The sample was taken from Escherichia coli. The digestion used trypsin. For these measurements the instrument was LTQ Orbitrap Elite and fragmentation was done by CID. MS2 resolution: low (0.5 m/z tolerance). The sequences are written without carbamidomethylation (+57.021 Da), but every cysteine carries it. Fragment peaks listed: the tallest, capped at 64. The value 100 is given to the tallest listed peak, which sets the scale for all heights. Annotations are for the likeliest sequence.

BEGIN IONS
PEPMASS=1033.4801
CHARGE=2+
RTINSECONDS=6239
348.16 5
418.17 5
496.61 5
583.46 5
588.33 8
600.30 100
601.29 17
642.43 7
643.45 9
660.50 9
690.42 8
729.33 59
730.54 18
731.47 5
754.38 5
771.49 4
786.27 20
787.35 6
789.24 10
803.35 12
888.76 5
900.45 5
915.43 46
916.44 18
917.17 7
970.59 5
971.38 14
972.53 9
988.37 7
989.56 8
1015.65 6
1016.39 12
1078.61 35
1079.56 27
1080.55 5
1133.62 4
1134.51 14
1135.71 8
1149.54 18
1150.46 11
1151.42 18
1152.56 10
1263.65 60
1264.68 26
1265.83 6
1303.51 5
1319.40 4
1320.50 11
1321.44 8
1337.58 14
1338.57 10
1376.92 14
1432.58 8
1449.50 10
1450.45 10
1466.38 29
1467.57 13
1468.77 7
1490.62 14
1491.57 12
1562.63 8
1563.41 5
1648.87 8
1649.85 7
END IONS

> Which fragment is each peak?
{"600.30": "y5", "1263.65": "y10", "729.33": "y6", "915.43": "y7", "1078.61": "y8", "1079.56": "y8 isotope", "1264.68": "y10 isotope", "786.27": "b7-17", "1151.42": "b10", "916.44": "y7 isotope", "1149.54": "y9", "601.29": "y5 isotope", "971.38": "b9-17", "1490.62": "y12", "1134.51": "b10-17", "1337.58": "b11", "803.35": "b7", "1491.57": "y12 isotope", "1150.46": "y9 isotope", "1320.50": "b11-17", "1338.57": "b11 isotope", "1450.45": "b12-17 isotope", "1152.56": "b10 isotope", "1449.50": "b12-17", "972.53": "b9-17 isotope", "690.42": "b6", "1321.44": "b11-17 isotope", "1648.87": "y14", "988.37": "b9", "1649.85": "y14 isotope", "787.35": "b7-17 isotope", "418.17": "b3", "900.45": "b8-17", "1319.40": "b11-18"}

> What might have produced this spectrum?
CEQSANINAYWEPNTLR - 0.99

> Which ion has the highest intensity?
The ion y5 gives the peak at m/z 600.30; it corresponds to the last 5 residues (PNTLR), charge 1+.

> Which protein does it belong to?
UPF0482 protein YnfB (ynfB, Q8X7A0), residues 85 to 101.